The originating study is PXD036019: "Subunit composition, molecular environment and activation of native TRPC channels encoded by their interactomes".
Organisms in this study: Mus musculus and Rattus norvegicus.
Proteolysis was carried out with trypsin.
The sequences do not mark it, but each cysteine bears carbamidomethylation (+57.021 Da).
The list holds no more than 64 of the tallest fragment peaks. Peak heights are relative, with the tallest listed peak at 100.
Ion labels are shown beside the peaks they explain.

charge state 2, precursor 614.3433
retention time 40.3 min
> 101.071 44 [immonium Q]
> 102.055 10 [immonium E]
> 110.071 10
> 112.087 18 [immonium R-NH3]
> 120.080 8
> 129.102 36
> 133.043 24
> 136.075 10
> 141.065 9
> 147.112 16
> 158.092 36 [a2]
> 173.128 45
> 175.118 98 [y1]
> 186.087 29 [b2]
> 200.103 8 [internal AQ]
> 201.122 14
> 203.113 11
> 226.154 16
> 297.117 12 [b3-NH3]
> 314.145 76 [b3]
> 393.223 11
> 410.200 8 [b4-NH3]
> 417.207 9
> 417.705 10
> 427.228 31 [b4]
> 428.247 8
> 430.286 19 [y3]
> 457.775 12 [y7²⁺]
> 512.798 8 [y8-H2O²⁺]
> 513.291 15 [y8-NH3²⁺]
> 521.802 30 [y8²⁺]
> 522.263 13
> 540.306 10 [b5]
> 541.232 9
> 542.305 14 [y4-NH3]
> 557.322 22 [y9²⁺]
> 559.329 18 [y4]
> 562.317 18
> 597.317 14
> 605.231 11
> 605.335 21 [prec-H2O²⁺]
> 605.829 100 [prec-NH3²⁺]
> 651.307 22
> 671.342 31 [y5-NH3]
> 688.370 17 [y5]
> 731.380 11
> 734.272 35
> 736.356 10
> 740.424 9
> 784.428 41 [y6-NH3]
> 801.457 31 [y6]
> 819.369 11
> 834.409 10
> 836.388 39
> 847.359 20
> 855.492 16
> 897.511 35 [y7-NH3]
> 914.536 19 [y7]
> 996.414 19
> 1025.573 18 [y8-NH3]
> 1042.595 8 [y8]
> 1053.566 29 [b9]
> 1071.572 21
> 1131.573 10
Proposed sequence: NAQLLEEVRR
Assignment confidence: very strong
Could also be: none found
Formula: C51H90N18O17
Intensity explained: 62%
Backbone bonds with an ion: 8 of 9
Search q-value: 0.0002
Measured neutral mass: 1226.672 Da
Probable second peptide in the scan: M[Oxidation]REGDELCGQEEAFR (3+), giving 393.223: y3, 522.263: y4, 605.231: b5, 651.307: y5, 734.272: b6, 836.388: y7, 847.359: b7, 996.414: y8